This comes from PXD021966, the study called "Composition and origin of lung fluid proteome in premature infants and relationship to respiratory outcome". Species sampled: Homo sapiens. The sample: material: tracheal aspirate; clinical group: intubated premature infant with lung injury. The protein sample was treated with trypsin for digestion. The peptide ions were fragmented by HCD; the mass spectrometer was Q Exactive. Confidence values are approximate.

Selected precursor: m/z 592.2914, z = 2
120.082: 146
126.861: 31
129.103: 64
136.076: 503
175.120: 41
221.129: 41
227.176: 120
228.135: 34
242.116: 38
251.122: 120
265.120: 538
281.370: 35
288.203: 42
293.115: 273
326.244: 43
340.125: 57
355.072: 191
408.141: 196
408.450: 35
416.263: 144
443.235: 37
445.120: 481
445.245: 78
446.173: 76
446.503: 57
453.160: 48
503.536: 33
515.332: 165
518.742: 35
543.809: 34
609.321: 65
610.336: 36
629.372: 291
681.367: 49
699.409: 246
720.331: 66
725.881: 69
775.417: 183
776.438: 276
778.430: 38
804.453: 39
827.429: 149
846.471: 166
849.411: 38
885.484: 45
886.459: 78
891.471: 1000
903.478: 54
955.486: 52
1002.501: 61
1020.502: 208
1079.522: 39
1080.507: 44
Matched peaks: 175.120 y1+ +R, 288.203 y2+ +L, 416.263 y3+ +Q, 515.332 y4+ +V, 629.372 y5+ +N, 776.438 y6+ +F, 891.471 y7+ +D, 1020.502 y8+ +E, 293.115 b2+ +YE, 408.141 b3+ +D, 1002.501 y8-H2O+, 265.120 a2+, 228.135 internal VQ, 120.082 Imm-F, 136.076 Imm-Y
Best match: YEDFNVQLR
Match confidence: confident
Modified residues: none | Elemental formula: C53H78N14O17 | Theoretical neutral mass: 1182.5669 Da | Backbone bonds with an ion: 8 of 8 | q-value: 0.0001 | Protein's organism: Homo sapiens | Residues whose order the peaks leave open: none